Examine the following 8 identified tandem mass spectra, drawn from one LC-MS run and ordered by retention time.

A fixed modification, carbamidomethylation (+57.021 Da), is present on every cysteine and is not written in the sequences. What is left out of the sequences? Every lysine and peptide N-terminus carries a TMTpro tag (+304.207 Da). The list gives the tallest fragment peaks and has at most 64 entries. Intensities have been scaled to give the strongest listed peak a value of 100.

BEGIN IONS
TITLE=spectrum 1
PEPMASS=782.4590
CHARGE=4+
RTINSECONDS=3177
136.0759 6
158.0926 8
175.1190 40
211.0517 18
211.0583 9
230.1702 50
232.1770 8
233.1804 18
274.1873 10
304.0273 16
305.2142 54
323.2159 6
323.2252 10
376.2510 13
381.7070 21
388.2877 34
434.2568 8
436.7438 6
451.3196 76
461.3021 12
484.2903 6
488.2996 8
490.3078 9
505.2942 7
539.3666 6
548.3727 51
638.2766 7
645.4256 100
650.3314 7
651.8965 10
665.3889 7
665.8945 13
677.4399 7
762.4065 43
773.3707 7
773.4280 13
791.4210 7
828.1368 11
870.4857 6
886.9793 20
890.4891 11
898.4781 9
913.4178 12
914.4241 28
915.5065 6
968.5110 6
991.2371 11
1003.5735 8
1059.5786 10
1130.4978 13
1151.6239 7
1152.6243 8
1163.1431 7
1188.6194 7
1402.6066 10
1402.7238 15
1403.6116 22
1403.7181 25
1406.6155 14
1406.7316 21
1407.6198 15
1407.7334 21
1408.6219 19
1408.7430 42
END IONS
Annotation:
- y3, 645.4256
- y1, 451.3196
- cleaved tag, 305.2142
- y2, 548.3727
- b10 2+, 886.9793
- b6 2+, 665.8945
- y7 3+, 490.3078
- b5, 898.4781
- y6 2+, 677.4399
- y3 2+, 323.2159
- b11 2+, 968.5110
- a5, 870.4857
- Y immonium, 136.0759
- y4 2+, 539.3666
Best candidate: REGNHKPETDYLKPPK as its M+1 isotope
Confidence: secure
Matched intensity: 33%; Bond coverage: 9 of 15; Organism: Rattus norvegicus; Neutral mass: 3125.807 Da (M+1 peak)

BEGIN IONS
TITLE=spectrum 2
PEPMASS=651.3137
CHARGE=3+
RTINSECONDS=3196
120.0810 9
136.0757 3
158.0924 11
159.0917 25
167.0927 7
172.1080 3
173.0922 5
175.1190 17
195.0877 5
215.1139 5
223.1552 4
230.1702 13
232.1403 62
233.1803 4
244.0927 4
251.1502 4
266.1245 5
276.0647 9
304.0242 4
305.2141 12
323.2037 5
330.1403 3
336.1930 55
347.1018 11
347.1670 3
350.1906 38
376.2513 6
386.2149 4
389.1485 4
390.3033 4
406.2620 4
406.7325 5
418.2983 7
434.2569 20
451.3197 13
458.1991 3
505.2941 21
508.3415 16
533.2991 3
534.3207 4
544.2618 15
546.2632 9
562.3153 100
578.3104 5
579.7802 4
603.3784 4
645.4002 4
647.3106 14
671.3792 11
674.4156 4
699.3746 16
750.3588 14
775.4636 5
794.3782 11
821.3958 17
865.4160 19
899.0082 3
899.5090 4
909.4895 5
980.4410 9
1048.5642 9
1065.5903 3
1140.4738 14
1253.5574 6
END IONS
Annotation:
- b3, 562.3153
- y2, 232.1403
- b4 2+, 350.1906
- b2, 505.2941
- b1, 434.2569
- y8, 865.4160
- y1, 175.1190
- b4, 699.3746
- b7 2+, 544.2618
- y6, 647.3106
- y10, 1140.4738
- cleaved tag, 305.2141
- y1-NH3, 158.0924
- a4, 671.3792
- y7, 794.3782
- internal CDA, 347.1018
- internal CD, 276.0647
- F immonium, 120.0810
- y5, 546.2632
- y9, 980.4410
- internal GH-CO, 167.0927
- y11, 1253.5574
- internal GH, 195.0877
- y2-NH3, 215.1139
- internal AGH, 266.1245
- b5 2+, 406.7325
- internal TA, 173.0922
- internal HL-CO, 223.1552
- internal QN[Deamidated], 244.0927
- internal LCD, 389.1485
- a1, 406.2620
- b8 2+, 579.7802
- a3, 534.3207
- internal HL, 251.1502
- y3-NH3, 330.1403
- y3, 347.1670
- y4-NH3, 458.1991
Best candidate: EAGHLCDAFTAQN[Deamidated]GR
Confidence: secure
Matched intensity: 67%; Bond coverage: 13 of 14; Neutral mass: 1950.919 Da

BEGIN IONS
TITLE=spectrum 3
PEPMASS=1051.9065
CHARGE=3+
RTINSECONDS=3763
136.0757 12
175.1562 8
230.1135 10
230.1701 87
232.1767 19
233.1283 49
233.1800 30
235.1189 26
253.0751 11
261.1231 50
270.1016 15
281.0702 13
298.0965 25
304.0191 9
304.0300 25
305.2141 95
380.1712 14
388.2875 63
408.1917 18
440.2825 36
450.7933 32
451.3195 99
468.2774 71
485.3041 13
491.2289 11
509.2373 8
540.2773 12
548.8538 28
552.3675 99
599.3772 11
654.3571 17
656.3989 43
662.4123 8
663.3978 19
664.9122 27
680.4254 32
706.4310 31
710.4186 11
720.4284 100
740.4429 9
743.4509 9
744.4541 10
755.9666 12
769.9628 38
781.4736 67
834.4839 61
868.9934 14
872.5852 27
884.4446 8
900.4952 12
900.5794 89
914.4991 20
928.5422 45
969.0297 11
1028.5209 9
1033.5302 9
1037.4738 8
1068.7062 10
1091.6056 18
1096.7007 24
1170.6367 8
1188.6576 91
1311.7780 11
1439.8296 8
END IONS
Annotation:
- b7 2+, 720.4284
- y2, 552.3675
- y1, 451.3195
- cleaved tag, 305.2141
- y7, 1188.6576
- b2, 900.5794
- b1, 468.2774
- y4, 781.4736
- b9 2+, 834.4839
- internal PY, 261.1231
- internal PY-CO, 233.1283
- y5, 928.5422
- b6 2+, 656.3989
- b8 2+, 769.9628
- a1, 440.2825
- y3, 680.4254
- b2 2+, 450.7933
- b4 2+, 548.8538
- a2, 872.5852
- internal HP, 235.1189
- internal CH, 298.0965
- b4, 1096.7007
- b10 2+, 914.4991
- y3-NH3, 663.3978
- internal PYF, 408.1917
- y6, 1091.6056
- y8-H2O 2+, 654.3571
- internal CH-CO, 270.1016
- internal PVTNQ, 540.2773
- Y immonium, 136.0757
- b5 2+, 599.3772
- a4, 1068.7062
- internal TQ, 230.1135
- internal PYFT, 509.2373
- y7-H2O, 1170.6367
- y3-H2O, 662.4123
Best candidate: YKPVTNQVECHPYFTQTK as its M+1 isotope
Confidence: secure
Matched intensity: 74%; Bond coverage: 16 of 17; Organism: Rattus norvegicus; Neutral mass: 3152.698 Da (M+1 peak)

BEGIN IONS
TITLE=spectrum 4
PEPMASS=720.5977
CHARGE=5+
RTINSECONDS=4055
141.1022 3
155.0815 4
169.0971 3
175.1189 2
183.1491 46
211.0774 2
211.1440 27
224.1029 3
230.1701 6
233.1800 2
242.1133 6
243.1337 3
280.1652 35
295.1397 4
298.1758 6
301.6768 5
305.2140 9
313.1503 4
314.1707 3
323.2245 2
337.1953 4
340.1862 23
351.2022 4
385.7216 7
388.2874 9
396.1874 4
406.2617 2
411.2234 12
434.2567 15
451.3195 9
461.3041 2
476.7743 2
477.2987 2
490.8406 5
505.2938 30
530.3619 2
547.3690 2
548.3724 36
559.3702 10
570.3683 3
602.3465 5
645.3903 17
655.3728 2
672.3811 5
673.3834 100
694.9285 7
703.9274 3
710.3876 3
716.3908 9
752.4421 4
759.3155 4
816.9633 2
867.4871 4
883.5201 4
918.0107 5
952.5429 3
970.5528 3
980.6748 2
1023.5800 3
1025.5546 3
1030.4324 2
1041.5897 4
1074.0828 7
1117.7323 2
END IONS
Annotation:
- b4, 673.3834
- internal PI-CO, 183.1491
- y2, 548.3724
- internal PIS-H2O, 280.1652
- b2, 505.2938
- internal PI, 211.1440
- internal PLE, 340.1862
- y6 2+, 645.3903
- b1, 434.2567
- internal APLE, 411.2234
- y4 2+, 559.3702
- cleaved tag, 305.2140
- y1, 451.3195
- y15 3+, 716.3908
- y15 2+, 1074.0828
- y7 2+, 694.9285
- internal PGS, 242.1133
- internal PIS, 298.1758
- b3, 602.3465
- y11 2+, 918.0107
- y3 2+, 490.8406
- internal APGS, 313.1503
- internal PG, 155.0815
- y10 2+, 867.4871
- b6, 883.5201
- b8, 1041.5897
- y8 2+, 752.4421
- internal AP, 169.0971
- internal LE, 243.1337
- b7, 970.5528
- b7-H2O, 952.5429
- internal LEA, 314.1707
- internal AP-CO, 141.1022
- y14 2+, 1025.5546
- internal PGS-H2O, 224.1029
- internal HK, 570.3683
- b8-H2O, 1023.5800
- y9 2+, 816.9633
- y3, 980.6748
- y4, 1117.7323
- a1, 406.2617
- y2-H2O, 530.3619
- b4-H2O, 655.3728
- a2, 477.2987
Best candidate: EAPAPISAPLEAPGSATTEDVGDHKPK as its M+1 isotope
Confidence: secure
Matched intensity: 87%; Bond coverage: 19 of 26; Organism: Rattus norvegicus; Neutral mass: 3597.952 Da (M+1 peak)

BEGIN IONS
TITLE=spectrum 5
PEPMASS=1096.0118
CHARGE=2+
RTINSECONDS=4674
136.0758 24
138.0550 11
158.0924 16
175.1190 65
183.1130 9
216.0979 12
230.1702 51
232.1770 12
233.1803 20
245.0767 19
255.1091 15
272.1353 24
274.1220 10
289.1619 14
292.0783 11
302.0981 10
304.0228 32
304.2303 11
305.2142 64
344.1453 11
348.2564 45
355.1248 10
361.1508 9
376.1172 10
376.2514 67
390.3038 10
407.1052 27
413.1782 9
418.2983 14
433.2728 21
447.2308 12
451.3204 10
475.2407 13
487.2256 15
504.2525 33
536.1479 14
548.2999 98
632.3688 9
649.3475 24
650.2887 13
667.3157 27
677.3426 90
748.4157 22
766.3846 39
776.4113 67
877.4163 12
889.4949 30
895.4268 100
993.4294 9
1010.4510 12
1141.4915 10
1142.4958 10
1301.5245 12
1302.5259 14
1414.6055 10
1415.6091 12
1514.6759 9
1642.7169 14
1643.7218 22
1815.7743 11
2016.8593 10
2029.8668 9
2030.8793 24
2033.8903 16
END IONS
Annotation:
- y8, 895.4268
- b3, 548.2999
- b4, 677.3426
- b1, 376.2514
- b5, 776.4113
- y1, 175.1190
- cleaved tag, 305.2142
- a1, 348.2564
- y7, 766.3846
- y5, 504.2525
- b6, 889.4949
- internal CMD, 407.1052
- y6, 667.3157
- a4, 649.3475
- Y immonium, 136.0758
- y2-NH3, 272.1353
- y14 isotope, 1643.7218
- a5, 748.4157
- b2, 433.2728
- internal DE, 245.0767
- y1-NH3, 158.0924
- y5-NH3, 487.2256
- internal CMDE, 536.1479
- y11 isotope, 1302.5259
- y2, 289.1619
- y14, 1642.7169
- y6-NH3, 650.2887
- y12 isotope, 1415.6091
- internal TN, 216.0979
- y9, 1010.4510
- y11, 1301.5245
- y8-H2O, 877.4163
- y4, 447.2308
- internal DEV, 344.1453
- internal CM, 292.0783
- internal MDE, 376.1172
- internal GDE, 302.0981
- y10 isotope, 1142.4958
- internal IC, 274.1220
- y12, 1414.6055
- y10, 1141.4915
- y9-NH3, 993.4294
Best candidate: AGDEVICMDEVYGGTNR as its M+1 isotope
Confidence: secure
Matched intensity: 78%; Bond coverage: 15 of 16; Organism: Rattus norvegicus; Neutral mass: 2190.009 Da (M+1 peak)

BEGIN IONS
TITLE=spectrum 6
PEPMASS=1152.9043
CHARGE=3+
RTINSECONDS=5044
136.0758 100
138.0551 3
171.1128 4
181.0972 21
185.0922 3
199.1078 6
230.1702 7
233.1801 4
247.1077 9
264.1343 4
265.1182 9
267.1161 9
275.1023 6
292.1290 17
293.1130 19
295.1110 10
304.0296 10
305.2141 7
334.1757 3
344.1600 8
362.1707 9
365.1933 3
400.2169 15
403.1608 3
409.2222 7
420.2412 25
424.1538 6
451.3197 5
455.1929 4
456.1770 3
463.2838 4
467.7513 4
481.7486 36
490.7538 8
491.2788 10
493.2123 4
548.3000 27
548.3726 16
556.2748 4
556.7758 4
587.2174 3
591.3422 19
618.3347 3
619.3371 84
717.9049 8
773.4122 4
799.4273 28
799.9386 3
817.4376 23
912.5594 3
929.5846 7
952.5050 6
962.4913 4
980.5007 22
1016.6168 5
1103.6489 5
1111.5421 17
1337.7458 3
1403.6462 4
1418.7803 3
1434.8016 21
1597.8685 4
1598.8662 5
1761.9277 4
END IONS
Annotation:
- Y immonium, 136.0758
- b4, 619.3371
- b3, 548.3000
- b1, 420.2412
- b6, 817.4376
- b7, 980.5007
- y10, 1434.8016
- internal PT-H2O, 181.0972
- internal YE, 293.1130
- a4, 591.3422
- b8, 1111.5421
- internal YQ, 292.1290
- y2, 548.3726
- b2, 491.2788
- internal YM, 295.1110
- internal YM-CO, 267.1161
- internal TY, 265.1182
- internal PTY, 362.1707
- internal TY-H2O, 247.1077
- internal PTY-H2O, 344.1600
- y10 2+, 717.9049
- y5, 929.5846
- cleaved tag, 305.2141
- internal PT, 199.1078
- internal YE-H2O, 275.1023
- internal MYE, 424.1538
- a7, 952.5050
- y7, 1103.6489
- y6, 1016.6168
- y11 isotope, 1598.8662
- y1, 451.3197
- internal YQ-CO, 264.1343
- internal PTYM, 493.2123
- y11, 1597.8685
- b7-H2O, 962.4913
- a2, 463.2838
- b10, 1403.6462
- internal YQY, 455.1929
- internal PT-CO, 171.1128
- internal YMYE, 587.2174
- y5-NH3, 912.5594
- y9, 1337.7458
- internal PS, 185.0922
- internal YEY, 456.1770
Best candidate: DAGAPTYMYEYQYYPSFSSPQRPK as its M+2 isotope
Confidence: secure
Matched intensity: 79%; Bond coverage: 16 of 23; Organism: Rattus norvegicus; Neutral mass: 3455.691 Da (M+2 peak)

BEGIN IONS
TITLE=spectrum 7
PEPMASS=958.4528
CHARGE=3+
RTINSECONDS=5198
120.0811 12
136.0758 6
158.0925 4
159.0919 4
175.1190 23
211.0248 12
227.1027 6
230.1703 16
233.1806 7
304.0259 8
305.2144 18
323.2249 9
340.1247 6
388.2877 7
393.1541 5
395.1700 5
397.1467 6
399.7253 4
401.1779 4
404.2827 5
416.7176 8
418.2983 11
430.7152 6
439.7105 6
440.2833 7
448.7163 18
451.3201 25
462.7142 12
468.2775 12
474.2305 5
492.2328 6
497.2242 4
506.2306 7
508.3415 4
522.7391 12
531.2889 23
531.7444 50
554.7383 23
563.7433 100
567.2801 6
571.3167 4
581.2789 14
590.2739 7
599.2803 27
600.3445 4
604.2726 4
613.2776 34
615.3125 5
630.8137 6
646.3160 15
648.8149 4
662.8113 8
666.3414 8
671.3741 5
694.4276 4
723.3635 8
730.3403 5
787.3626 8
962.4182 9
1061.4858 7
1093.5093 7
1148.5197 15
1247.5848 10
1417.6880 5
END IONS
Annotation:
- b7 2+, 563.7433
- b8 2+, 613.2776
- y1, 175.1190
- y4, 531.2889
- b7-H2O 2+, 554.7383
- cleaved tag, 305.2144
- y10, 1148.5197
- y5, 646.3160
- b5 2+, 462.7142
- b1, 468.2775
- y9-NH3 2+, 522.7391
- y11, 1247.5848
- y8, 962.4182
- b9 2+, 662.8113
- b4, 787.3626
- b4-CH4SO, 723.3635
- b3-CH4SO, 666.3414
- a1, 440.2833
- y9, 1061.4858
- b6 2+, 506.2306
- Y immonium, 136.0758
- internal N[Deamidated]GHS, 397.1467
- internal HSD, 340.1247
- b2, 615.3125
- b3, 730.3403
- y13, 1417.6880
- y3-NH3, 401.1779
- b8-H2O 2+, 604.2726
- b6-H2O 2+, 497.2242
- y1-NH3, 158.0925
Best candidate: YM[Oxidation]N[Deamidated]GHSDVVMGLVSVNSDDLNER as its M+1 isotope
Confidence: probable
Matched intensity: 56%; Bond coverage: 17 of 22; Organism: Rattus norvegicus; Neutral mass: 2872.337 Da (M+1 peak)

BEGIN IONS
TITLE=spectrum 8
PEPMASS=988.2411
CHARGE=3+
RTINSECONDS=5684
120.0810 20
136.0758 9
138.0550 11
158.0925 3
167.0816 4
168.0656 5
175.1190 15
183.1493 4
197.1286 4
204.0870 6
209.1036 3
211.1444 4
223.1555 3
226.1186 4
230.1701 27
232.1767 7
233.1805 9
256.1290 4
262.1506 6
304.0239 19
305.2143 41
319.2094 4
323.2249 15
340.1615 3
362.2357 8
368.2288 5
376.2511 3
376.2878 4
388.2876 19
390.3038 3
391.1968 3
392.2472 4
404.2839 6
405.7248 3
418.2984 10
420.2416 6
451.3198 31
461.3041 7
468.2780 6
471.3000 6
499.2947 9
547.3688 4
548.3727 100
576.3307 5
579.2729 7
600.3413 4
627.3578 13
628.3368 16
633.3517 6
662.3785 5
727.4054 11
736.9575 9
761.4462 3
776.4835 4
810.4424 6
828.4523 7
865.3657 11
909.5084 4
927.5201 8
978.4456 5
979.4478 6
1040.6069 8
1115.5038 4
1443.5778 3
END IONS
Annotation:
- y2, 548.3727
- cleaved tag, 305.2143
- y1, 451.3198
- F immonium, 120.0810
- b3, 628.3368
- b4, 727.4054
- b2, 499.2947
- b8 2+, 736.9575
- Y immonium, 136.0758
- b1, 362.2357
- b6, 927.5201
- b7, 1040.6069
- b5, 828.4523
- a2, 471.3000
- b5-H2O, 810.4424
- a3, 600.3413
- internal PSA, 256.1290
- b6-H2O, 909.5084
- y4, 776.4835
- b5-H2O 2+, 405.7248
Best candidate: GHEVTVLKPSAYFFLDPK as its M+2 isotope
Confidence: secure
Matched intensity: 50%; Bond coverage: 11 of 17; Neutral mass: 2961.701 Da (M+2 peak)

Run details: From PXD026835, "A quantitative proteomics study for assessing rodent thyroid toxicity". The sample material stems from Rattus norvegicus. Tissue lysed in RIPA buffer with inhibitors; SP3 digestion with trypsin; TMTpro 16-plex labelling; two fractions; nano-LC (UltiMate 3000, NanoMate ESI) on Q Exactive HF, top-15 data-dependent acquisition. Experimental condition: strain: Wistar (RjHan:WI), male; material: liver; fraction: 2. The peptides come from proteins digested with trypsin. Instrument and fragmentation method: Q Exactive HF, HCD.